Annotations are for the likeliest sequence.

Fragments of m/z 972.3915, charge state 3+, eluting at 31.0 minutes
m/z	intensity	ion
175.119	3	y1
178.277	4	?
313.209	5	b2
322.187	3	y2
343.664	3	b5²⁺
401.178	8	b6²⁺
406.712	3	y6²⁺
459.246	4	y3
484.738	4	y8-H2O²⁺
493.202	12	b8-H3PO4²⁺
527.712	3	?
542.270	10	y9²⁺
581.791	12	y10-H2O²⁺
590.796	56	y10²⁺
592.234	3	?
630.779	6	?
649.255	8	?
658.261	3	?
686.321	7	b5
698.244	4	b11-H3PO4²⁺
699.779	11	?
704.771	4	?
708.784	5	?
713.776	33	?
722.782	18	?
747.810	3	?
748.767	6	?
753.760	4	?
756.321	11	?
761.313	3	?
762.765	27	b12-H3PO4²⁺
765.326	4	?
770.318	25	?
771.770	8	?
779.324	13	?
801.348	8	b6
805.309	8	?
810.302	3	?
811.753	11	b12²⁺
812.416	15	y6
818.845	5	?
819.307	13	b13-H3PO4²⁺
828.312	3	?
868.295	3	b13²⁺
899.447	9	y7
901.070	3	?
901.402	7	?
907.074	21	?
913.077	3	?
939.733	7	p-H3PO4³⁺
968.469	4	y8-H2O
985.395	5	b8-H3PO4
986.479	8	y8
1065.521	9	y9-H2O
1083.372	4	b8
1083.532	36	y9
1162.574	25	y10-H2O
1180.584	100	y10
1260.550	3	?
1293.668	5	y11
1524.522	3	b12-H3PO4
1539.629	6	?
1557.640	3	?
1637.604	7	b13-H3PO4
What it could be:
* RREEDDS[Phospho]DS[Phospho]ENELPPSSPQQHFR (98%)
Modifications: phosphorylation on S7 and phosphorylation on S9
Formula: C112H173N37O51P2
Calculated mass: 2914.1556 Da
Precursor error: -1.0 ppm
Share of listed intensity explained: 64%
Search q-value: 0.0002
Protein match: DNA replication licensing factor MCM2 (MCM2, P29469)
Residues: 8-30
Species: Saccharomyces cerevisiae
Precursor neutral mass: 2914.153 Da

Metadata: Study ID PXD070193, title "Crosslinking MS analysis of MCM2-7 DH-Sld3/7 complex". Sample source (organism): Saccharomyces cerevisiae. Experimental condition: run type: fraction series; material: purified MCM2-7 double hexamer-Sld3/Sld7 protein complex; treatment: BS3 crosslinking; dose: 5 mM BS3; extract: tryptic peptides, size exclusion enriched crosslinked peptides; fraction: SEC fraction 10. Digested with trypsin. The mass spectrometer was Orbitrap Fusion Lumos.